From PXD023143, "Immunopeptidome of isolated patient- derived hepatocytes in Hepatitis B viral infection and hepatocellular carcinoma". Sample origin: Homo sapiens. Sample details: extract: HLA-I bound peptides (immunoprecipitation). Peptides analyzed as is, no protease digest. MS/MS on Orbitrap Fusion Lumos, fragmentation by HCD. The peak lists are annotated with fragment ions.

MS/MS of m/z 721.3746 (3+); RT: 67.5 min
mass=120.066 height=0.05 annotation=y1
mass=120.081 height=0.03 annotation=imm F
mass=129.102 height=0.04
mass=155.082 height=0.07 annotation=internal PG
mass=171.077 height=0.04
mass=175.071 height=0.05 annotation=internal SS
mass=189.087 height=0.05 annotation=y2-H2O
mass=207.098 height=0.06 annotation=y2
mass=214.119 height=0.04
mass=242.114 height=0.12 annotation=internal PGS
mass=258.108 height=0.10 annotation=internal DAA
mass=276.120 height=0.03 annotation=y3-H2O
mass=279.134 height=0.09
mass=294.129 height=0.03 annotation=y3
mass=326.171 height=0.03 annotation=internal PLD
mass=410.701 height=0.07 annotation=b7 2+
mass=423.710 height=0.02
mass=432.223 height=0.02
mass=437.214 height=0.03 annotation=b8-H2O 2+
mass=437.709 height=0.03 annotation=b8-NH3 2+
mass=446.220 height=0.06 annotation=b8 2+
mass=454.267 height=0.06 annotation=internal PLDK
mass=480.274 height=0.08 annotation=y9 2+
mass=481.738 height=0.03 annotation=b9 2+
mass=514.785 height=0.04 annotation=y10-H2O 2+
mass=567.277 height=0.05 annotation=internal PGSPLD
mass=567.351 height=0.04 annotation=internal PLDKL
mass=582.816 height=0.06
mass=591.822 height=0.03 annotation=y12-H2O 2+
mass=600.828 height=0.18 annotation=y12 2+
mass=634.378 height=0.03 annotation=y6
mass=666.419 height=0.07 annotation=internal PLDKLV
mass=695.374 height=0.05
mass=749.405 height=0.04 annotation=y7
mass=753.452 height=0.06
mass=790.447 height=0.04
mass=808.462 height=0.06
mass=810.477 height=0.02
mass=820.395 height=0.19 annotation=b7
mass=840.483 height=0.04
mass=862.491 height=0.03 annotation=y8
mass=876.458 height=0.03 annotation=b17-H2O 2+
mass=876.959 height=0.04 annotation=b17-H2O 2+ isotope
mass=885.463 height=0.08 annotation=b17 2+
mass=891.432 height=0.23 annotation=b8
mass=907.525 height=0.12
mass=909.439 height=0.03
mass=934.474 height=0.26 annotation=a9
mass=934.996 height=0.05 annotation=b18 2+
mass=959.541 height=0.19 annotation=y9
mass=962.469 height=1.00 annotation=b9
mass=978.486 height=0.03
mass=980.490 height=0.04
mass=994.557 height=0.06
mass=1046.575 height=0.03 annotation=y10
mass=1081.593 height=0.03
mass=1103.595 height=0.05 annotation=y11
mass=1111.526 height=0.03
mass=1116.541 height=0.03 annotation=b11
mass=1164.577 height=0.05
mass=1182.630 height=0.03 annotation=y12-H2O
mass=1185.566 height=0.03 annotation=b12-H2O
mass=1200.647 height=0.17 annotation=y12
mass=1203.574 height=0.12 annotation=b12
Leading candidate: SFRVSQDAAPGSPLDKLVSST (0.99)
Molecular formula: C93H152N26O33
Calculated monoisotopic mass: 2161.1015 Da
Mass error: +0.2 ppm
Backbone bonds with an ion: 13 of 20
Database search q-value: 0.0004
From protein: Hydroxymethylglutaryl-CoA synthase, mitochondrial (HMGCS2, P54868)
Protein positions: 422-442
Neutral mass: 2161.102 Da
Residues the ladder does not order: S1-D7, K16-L17